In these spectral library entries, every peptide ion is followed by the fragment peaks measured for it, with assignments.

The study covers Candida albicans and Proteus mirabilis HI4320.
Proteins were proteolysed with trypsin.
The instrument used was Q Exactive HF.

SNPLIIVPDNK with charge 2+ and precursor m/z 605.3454
120.081|25
129.066|5
129.103|19 [y1-H2O]
130.087|10 [y1-NH3]
136.076|15
147.113|9 [y1]
157.061|9
158.094|3
159.113|6
167.046|4
173.129|4
175.119|14
180.102|11
183.149|55 [internal-PL-CO]
185.056|6 [b2-NH3]
185.165|6
187.109|3
197.128|5 [internal-VP]
199.180|8 [internal-LI-CO]
201.123|6
202.083|33 [b2]
204.134|4
211.144|48 [internal-PL]
213.087|10 [internal-PD]
215.140|10
216.085|6
221.129|9
226.119|8
227.175|12 [internal-LI]
233.166|3
244.130|7 [y2-NH3]
246.155|3
254.114|3
261.156|36 [y2]
267.111|4
270.146|6
271.142|4 [a3]
272.172|3
282.109|4 [b3-NH3]
299.136|16 [b3]
324.228|24 [internal-PLI]
327.131|10 [internal-PDN]
328.114|6
345.144|4
359.159|3 [y3-NH3]
376.183|8 [y3]
384.226|8 [a4]
395.192|6 [b4-NH3]
409.317|4
412.218|6 [b4]
437.313|11 [internal-PLII]
438.200|3
447.256|3
455.226|8 [y4-H2O]
456.208|11 [y4-NH3]
473.236|100 [y4]
517.277|3
572.306|19 [y5]
685.389|11 [y6]
798.475|12 [y7]
828.422|4
846.404|4
911.564|3 [y8]
966.514|6
How sure: 0.99

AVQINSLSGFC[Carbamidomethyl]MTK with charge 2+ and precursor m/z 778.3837
120.081|22 [immonium F]
129.065|7
129.102|12 [y1-H2O]
130.086|5 [y1-NH3]
133.044|5 [immonium C(cam)]
136.076|37
143.118|59 [a2]
147.113|12 [y1]
171.113|42 [b2]
175.119|5
183.112|7
185.165|12
193.097|12
196.144|9
197.129|20
201.123|25
202.082|6
205.098|5
207.114|9
211.108|6
213.159|10
214.155|19
216.080|5
218.784|5
221.092|10
225.124|6
228.134|18
229.118|100
229.143|6
242.150|13
248.160|18 [y2]
270.181|7
274.118|5
281.151|12
286.142|5
299.171|61 [b3]
309.156|5
315.167|8 [internal-INS]
328.186|46
334.176|14
338.178|7
341.217|5 [internal-VQI]
342.201|6
347.160|7
365.129|8 [internal-GFC[Carbamidomethyl]]
379.202|12 [y3]
399.223|12
408.187|8
433.244|6
446.229|8
452.159|5 [internal-SGFC[Carbamidomethyl]]
470.296|7
539.228|29 [y4]
562.285|5
686.295|7 [y5]
743.322|18 [y6]
801.461|7
830.353|27 [y7]
900.530|5
943.432|10 [y8]
1030.453|11
1031.471|8
1144.512|13 [y10]
1258.581|5
How sure: 0.99

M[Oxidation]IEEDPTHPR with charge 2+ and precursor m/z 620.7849
124.112|8
129.102|9
130.032|5
136.062|3
136.076|4
141.102|9
148.043|3
152.057|3
152.107|4
157.109|7 [y1-H2O]
158.093|6 [y1-NH3]
169.133|46
175.119|35 [y1]
197.129|11 [b2-CH4SO]
202.109|3
209.104|5
214.129|24
233.131|66 [a2]
247.130|4
253.118|4
254.162|5 [y2-H2O]
255.145|6 [y2-NH3]
258.099|6
261.127|13 [b2]
272.171|28 [y2]
275.125|7
290.162|8
308.171|9
315.177|4
326.171|6 [b3-CH4SO]
333.190|3
336.166|3 [internal-PTH]
361.084|4
389.251|4
390.168|8 [b3]
392.204|3 [y3-NH3]
409.231|6 [y3]
496.251|11
510.279|3 [y4]
543.309|3
556.361|3
558.270|3
589.320|5 [y5-H2O]
590.312|5
600.347|4
607.331|100 [y5]
612.843|6
671.397|4
672.403|5
722.355|6 [y6]
723.369|3
724.360|4
795.399|12
808.455|4
809.460|6
851.402|9 [y7]
884.415|5
929.499|10
932.456|7
933.444|3
944.442|4
962.434|4 [y8-H2O]
980.441|21 [y8]
1103.508|4
How sure: 0.99